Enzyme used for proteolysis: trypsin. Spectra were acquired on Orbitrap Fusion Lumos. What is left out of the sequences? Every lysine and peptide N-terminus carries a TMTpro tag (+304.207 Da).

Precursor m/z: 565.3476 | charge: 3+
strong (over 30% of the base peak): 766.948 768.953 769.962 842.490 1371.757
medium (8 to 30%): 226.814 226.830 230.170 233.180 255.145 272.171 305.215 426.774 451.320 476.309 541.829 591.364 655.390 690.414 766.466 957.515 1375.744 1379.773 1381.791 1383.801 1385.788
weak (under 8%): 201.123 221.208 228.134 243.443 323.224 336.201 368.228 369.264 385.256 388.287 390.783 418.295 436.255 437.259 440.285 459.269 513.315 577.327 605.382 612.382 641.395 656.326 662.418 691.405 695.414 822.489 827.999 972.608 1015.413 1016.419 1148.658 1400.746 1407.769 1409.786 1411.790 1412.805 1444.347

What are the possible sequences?
KDVMVQIPR [0.99]

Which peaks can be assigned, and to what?
mz,ion
842.490,y(7)
591.364,b(5)(2+)
541.829,b(4)(2+)
426.774,b(2)(2+)
655.390,b(6)(2+)
305.215,tag ion
255.145,y(2)-17
272.171,y(2)
957.515,y(8)
476.309,b(3)(2+)
513.315,y(4)
385.256,y(3)
612.382,y(5)
368.228,y(3)-17
369.264,b(1)(2+)

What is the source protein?
ABC transporter ATP-binding protein (ssuB, Q6MJM5), residues 220 to 228.

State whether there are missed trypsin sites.
Total missed: 1 (after K1).